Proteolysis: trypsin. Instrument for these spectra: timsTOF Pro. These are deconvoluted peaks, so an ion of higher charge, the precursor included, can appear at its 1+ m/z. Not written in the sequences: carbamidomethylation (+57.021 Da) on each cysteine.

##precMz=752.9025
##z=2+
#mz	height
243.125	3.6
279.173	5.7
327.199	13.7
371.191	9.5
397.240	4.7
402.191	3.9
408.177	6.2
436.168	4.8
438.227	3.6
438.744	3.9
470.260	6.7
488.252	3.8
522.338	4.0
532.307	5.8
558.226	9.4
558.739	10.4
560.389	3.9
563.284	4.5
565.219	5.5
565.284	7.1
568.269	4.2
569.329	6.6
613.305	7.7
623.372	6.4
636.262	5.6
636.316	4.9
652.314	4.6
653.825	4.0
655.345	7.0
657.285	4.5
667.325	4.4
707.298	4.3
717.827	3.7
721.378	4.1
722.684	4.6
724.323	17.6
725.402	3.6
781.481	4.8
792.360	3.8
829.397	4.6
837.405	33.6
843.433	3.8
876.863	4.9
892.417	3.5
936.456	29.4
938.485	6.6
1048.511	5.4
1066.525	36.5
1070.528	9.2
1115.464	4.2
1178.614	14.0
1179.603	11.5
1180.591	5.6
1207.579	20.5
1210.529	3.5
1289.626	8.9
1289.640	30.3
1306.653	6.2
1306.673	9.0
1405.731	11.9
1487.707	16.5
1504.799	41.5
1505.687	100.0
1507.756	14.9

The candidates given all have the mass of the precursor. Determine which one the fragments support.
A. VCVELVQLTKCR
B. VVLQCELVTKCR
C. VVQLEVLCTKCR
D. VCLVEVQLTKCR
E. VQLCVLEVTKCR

Option C, VVQLEVLCTKCR. Series b and y, matched ions: 1 for A, 3 for B, 9 for C, 1 for D and 1 for E.

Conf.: confident, 99%
Ions assigned: y5+ (724.323) | y6+ (837.405) | y9+ (1178.614) | y10+ (1306.653) | y10++ (653.825) | y11+ (1405.731) | b3+ (327.199) | b5+ (569.329) | b7+ (781.481) | y5-NH3+ (707.298) | y10-NH3+ (1289.640) | parent+ (1504.799) | int. QLE (371.191) | int. VQLE (470.260)